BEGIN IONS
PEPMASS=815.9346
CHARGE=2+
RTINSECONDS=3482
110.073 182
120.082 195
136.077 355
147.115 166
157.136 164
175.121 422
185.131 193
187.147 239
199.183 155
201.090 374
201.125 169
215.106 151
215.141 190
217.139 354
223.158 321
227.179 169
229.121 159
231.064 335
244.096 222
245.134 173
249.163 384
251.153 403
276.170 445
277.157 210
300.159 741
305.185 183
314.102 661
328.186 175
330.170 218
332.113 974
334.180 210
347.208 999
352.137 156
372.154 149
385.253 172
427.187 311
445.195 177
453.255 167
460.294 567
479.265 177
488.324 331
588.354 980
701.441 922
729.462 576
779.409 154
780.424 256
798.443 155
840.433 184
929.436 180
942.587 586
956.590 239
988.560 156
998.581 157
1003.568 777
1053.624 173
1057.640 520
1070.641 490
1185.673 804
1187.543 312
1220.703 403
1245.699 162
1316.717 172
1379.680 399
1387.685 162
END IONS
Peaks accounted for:
y1 +K: 147.115
y4 +ANF: 479.265
y9: 1003.568
b2 +YL: 277.157
b3 +G: 334.180
a2: 249.163
Imm-F: 120.082
Imm-Y: 136.077
Peptide: YLGFM[Oxidation]PLNTVANFK 90%
Molecular formula: C77H115N17O20S; Calculated mass: 1629.8225 Da; Intensity explained: 12%; Bond coverage: 5 of 13; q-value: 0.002; Neutral mass: 1629.855 Da

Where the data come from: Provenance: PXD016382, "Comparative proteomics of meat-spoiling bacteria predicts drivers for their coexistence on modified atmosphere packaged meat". Sample details: material: bacterial cells; medium: meat simulation medium; time: exponential growth phase. Protease used: trypsin. The fragmentation method was HCD, and the measurements were made on Q Exactive HF-X.